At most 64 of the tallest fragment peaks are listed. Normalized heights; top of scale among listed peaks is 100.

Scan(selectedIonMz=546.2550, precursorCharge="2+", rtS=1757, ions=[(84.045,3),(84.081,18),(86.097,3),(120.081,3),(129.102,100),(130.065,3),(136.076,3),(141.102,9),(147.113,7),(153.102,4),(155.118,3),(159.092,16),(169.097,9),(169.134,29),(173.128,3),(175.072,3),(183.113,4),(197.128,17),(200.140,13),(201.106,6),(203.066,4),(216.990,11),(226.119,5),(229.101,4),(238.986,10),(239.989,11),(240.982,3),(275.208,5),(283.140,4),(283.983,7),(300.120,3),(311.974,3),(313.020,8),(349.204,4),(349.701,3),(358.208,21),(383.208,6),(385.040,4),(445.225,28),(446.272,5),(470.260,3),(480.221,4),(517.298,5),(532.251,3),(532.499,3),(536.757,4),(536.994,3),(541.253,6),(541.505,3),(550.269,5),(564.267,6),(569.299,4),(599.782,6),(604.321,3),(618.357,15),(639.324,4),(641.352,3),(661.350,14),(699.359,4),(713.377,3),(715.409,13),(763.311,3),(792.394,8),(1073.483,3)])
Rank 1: SDPMGSPVSSK (0.90)
Mods: none
Chemical formula: C44H74N12O18S
Bonds covered: 5 of 10
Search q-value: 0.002
Protein match: Ataxin-2-like protein (Atxn2l, Q7TQH0)
Position in protein: 592-602
Organism: Mus musculus
Precursor neutral mass: 1090.495 Da
Annotation:
- Imm-K-NH3, 84.081
- y1-H2O, 129.102
- y1, 147.113
- a2, 175.072
- b2, 203.066
- b3, 300.120
- y9 2+, 445.225
- y5, 517.298
- y7, 661.350
- y8, 792.394

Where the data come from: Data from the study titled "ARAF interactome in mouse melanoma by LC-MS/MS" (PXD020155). The sample under study is from Mus musculus. The sample: strain: NRAS-mutated mouse melanoma cells; material: cultured melanoma cells; medium: HAM F-12 with 10% fetal bovine serum; extract: anti-ARAF immunoprecipitation, on-bead tryptic digest. The proteins were cleaved with trypsin. The mass spectrometer used was Q Exactive HF-X, with HCD as the fragmentation method.